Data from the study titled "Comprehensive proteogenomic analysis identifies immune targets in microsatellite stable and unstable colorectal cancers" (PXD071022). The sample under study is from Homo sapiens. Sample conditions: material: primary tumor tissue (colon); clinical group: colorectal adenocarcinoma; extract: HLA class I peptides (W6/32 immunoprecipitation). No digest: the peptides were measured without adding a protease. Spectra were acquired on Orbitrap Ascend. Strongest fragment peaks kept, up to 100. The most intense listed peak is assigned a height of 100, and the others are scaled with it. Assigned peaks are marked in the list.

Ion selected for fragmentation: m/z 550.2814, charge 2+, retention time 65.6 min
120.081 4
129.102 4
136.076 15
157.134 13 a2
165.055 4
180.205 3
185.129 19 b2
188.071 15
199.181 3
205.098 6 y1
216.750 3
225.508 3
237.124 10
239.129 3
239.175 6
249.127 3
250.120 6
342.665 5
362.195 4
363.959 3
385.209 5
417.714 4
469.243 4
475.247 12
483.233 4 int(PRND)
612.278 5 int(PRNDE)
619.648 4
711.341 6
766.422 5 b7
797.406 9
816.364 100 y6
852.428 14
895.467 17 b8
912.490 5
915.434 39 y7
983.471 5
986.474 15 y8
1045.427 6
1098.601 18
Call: IAVPRNDEW
Match confidence: high
PTMs: none; Molecular formula: C49H74N14O15; Calculated monoisotopic mass: 1098.5458 Da; Explained intensity: 55%; Protein: Cytoplasmic dynein 1 intermediate chain 2 (DYNC1I2, Q13409); Taxon: Homo sapiens; Residues the ladder does not order: P4-D7